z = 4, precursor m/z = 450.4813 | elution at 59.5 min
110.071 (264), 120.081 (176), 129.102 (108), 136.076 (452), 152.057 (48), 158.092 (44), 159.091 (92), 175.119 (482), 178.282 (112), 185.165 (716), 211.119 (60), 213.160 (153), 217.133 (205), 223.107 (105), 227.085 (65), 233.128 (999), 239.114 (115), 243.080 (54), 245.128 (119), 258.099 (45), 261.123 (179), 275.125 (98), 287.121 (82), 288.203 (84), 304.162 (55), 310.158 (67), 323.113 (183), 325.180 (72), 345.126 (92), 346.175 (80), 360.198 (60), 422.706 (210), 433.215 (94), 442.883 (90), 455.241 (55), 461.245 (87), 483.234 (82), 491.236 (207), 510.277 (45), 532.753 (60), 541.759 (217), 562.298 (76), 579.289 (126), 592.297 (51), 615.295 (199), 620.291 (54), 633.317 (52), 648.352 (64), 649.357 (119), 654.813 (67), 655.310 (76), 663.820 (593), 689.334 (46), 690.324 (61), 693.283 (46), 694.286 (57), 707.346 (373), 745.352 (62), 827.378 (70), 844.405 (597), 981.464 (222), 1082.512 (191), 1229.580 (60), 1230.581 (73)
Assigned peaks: 110.071 -> imm H, 120.081 -> imm F, 136.076 -> imm Y, 158.092 -> y1-NH3, 175.119 -> y1, 185.165 -> a2, 211.119 -> internal TH-CO, 213.160 -> b2, 217.133 -> internal PF-CO, 233.128 -> internal PY-CO, 239.114 -> internal TH, 245.128 -> internal PF, 261.123 -> internal PY, 275.125 -> internal HH, 304.162 -> y2, 346.175 -> internal PFT, 422.706 -> y6++, 433.215 -> y3-H2O, 442.883 -> y10+++, 483.234 -> internal PFTH, 491.236 -> y7++, 532.753 -> y8-H2O++, 541.759 -> y8++, 579.289 -> y4, 615.295 -> y9++, 620.291 -> internal PFTHH, 654.813 -> y10-H2O++, 655.310 -> y10-NH3++, 663.820 -> y10++, 689.334 -> y5-H2O, 690.324 -> y5-NH3, 707.346 -> y5, 745.352 -> y11++, 827.378 -> y6-NH3, 844.405 -> y6, 981.464 -> y7, 1082.512 -> y8, 1229.580 -> y9, 1230.581 -> y9 isotope
Peptide call: VLPYPFTHHQQFER (99%)
Chemical formula: C85H119N23O21
Calculated monoisotopic mass: 1797.8951 Da
Precursor error: +0.6 ppm
Matched intensity: 81%

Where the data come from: Sample from Mus musculus. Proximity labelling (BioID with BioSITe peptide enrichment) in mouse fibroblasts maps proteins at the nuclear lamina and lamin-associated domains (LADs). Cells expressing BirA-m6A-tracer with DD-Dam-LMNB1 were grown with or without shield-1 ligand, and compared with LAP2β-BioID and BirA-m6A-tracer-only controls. The enzyme used for digestion was trypsin. The fragmentation method was HCD, and the measurements were made on LTQ Orbitrap.